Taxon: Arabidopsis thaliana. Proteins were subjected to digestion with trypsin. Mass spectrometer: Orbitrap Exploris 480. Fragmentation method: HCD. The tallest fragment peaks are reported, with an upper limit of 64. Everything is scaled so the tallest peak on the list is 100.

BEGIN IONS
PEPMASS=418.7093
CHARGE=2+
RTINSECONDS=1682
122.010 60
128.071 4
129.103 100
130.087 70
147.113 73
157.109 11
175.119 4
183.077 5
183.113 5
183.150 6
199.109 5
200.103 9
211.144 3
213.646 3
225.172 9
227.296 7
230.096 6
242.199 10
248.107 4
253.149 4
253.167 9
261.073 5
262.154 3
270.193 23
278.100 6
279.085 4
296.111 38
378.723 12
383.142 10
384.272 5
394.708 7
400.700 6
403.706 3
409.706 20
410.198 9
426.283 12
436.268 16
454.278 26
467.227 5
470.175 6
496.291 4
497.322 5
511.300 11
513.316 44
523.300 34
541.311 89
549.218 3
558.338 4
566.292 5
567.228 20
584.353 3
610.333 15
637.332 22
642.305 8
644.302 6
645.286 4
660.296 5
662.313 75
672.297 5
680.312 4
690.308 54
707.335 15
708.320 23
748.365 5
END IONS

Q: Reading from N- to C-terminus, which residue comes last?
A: Lysine [K].

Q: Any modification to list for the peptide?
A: Yes. To be listed: methylthio (MMTS) blocking on C6.

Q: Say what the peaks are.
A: 147.11 is y1; 296.11 is y2; 383.14 is y3; 470.18 is y4; 567.23 is y5; 680.31 is y6; 270.19 is b2; 454.28 is b4; 541.31 is b5; 690.31 is b6; 129.10 is y1-H2O; 130.09 is y1-NH3; 278.10 is y2-H2O; 279.09 is y2-NH3; 549.22 is y5-H2O; 253.17 is b2-NH3; 436.27 is b4-H2O; 523.30 is b5-H2O; 262.15 is b5-H2O^2+; 672.30 is b6-H2O; 242.20 is a2; 426.28 is a4; 513.32 is a5; 662.31 is a6; 409.71 is parent-H2O^2+; 410.20 is parent-NH3^2+; 183.15 is int LP-CO; 211.14 is int LP

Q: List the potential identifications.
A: RLPSSC(+45.99)K, 99%

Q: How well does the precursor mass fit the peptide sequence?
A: The m/z should be 418.7095 in theory, so the error is -0.5 ppm.

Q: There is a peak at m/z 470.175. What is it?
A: m/z 470.175 = y4; the last 4 residues (SSCK), charge 1+.

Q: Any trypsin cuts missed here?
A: 1 skipped, after R1.